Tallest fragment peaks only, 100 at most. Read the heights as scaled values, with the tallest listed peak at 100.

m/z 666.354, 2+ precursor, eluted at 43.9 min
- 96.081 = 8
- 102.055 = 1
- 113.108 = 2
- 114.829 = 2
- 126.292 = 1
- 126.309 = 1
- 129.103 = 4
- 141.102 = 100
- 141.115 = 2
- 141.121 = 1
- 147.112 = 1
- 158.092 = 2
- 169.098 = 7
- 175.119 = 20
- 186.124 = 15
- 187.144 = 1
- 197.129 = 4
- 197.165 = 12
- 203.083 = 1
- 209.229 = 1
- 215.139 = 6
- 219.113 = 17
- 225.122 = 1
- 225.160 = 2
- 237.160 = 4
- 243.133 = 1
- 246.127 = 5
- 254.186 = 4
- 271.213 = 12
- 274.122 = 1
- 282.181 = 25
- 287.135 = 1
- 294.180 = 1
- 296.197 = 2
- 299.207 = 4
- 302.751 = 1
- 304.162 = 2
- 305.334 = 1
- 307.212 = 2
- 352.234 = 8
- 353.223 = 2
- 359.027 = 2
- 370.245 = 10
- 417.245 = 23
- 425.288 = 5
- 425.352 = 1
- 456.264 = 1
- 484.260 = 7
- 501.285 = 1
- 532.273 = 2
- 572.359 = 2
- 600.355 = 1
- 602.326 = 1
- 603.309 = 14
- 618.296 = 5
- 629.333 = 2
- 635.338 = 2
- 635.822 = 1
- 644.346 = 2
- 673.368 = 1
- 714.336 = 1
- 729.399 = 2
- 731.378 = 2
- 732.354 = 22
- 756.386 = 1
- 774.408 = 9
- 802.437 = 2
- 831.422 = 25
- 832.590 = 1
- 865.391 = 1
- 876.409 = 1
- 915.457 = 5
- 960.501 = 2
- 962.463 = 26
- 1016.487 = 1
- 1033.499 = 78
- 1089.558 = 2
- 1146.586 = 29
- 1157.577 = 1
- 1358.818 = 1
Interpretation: K(cam)LAMVEADLER
Certainty: medium
Not ruled out: (cam)-KLAMVEADLER, very low
Ions assigned for the first candidate: {"imm. E": 102.06, "y1-NH3": 158.09, "y1": 175.12, "internal AM": 203.08, "internal LE-CO": 215.14, "internal LE-H2O": 225.12, "internal LE": 243.13, "a2": 271.21, "b2-NH3": 282.18, "y2-NH3": 287.14, "b2": 299.21, "y2": 304.16, "b3-H2O": 352.23, "b3-NH3": 353.22, "b3": 370.25, "y3": 417.25, "b4-NH3": 484.26, "b4": 501.29, "y4": 532.27, "a5": 572.36, "b5": 600.36, "y5": 603.31, "y6-H2O": 714.34, "b6": 729.40, "y6": 732.35, "y7": 831.42, "b8": 915.46, "y8": 962.46, "y9": 1033.50, "y10": 1146.59, "b10": 1157.58}

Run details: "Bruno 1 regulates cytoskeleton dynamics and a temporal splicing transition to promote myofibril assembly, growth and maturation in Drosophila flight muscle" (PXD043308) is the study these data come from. Source organism: Drosophila melanogaster. Sample conditions: material: flight muscle. The protease used was trypsin. Fragmentation: HCD; instrument: Q Exactive HF.